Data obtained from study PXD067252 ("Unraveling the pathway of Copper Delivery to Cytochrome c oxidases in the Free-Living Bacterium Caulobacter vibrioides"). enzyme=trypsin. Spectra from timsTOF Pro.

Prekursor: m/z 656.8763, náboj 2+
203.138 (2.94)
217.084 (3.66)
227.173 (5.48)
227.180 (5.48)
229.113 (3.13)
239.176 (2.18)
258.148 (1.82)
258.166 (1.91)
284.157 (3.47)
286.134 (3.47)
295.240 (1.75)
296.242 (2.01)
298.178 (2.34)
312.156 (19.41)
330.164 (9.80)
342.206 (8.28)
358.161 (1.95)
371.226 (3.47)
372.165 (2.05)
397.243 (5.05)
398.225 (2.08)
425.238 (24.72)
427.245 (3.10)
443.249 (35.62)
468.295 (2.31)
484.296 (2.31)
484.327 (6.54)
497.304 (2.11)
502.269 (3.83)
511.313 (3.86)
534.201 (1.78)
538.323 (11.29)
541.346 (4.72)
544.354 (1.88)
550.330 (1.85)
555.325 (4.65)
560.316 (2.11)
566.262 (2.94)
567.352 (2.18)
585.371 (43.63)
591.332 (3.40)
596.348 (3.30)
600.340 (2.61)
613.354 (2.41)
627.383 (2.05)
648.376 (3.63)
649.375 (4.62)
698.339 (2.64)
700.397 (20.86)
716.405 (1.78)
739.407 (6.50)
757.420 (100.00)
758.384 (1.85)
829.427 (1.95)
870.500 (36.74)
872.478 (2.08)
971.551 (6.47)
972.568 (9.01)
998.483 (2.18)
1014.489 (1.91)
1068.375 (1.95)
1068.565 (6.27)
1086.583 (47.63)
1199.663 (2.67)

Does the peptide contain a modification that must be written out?
None.

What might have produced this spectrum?
IIDTIGDTPLVR (confidence 0.99)

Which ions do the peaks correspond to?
[(757.42, "y7"), (1086.58, "y10"), (585.37, "y5"), (870.50, "y8"), (443.25, "b4"), (425.24, "b4-H2O"), (700.40, "y6"), (312.16, "int(IDT-H2O)"), (538.32, "b5-H2O"), (330.16, "int(IDT)"), (342.21, "b3"), (484.33, "y4"), (739.41, "y7-H2O"), (971.55, "y9"), (1068.57, "y10-H2O"), (227.17, "b2"), (217.08, "int(DT)"), (591.33, "y11-H2O++"), (427.25, "y8-NH3++"), (1199.66, "y11"), (600.34, "y11++"), (613.35, "b6"), (829.43, "b8")]